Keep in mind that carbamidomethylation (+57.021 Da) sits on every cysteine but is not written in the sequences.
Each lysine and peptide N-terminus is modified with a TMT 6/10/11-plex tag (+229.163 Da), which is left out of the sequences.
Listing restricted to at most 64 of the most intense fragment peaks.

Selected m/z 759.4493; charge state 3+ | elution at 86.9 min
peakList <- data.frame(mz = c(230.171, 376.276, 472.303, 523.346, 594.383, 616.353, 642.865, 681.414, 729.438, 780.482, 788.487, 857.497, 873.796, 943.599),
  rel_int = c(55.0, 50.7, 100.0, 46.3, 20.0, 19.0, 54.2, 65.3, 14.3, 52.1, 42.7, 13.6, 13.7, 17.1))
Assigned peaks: 376.28 y1, 523.35 y2, 594.38 y3, 681.41 y4, 780.48 y5, 943.60 b5, 472.30 b5++, 642.87 b8++, 230.17 tag ion
Sequences that fit: {"LKGADPEDVIVSAFK": "almost certain, 99%"}
Modifications: only the fixed ones
Chemical formula: C96[13C]12H177N20[15N]3O29
Calculated mass: 2275.3396 Da
Bond coverage: 7 of 14
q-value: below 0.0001
Order taken from the database: L1-D5, P6-D8, V9-I10

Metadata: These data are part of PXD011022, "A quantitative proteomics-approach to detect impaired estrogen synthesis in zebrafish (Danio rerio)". The sample was taken from Danio rerio. Cleaved with trypsin. Which instrument? Q Exactive.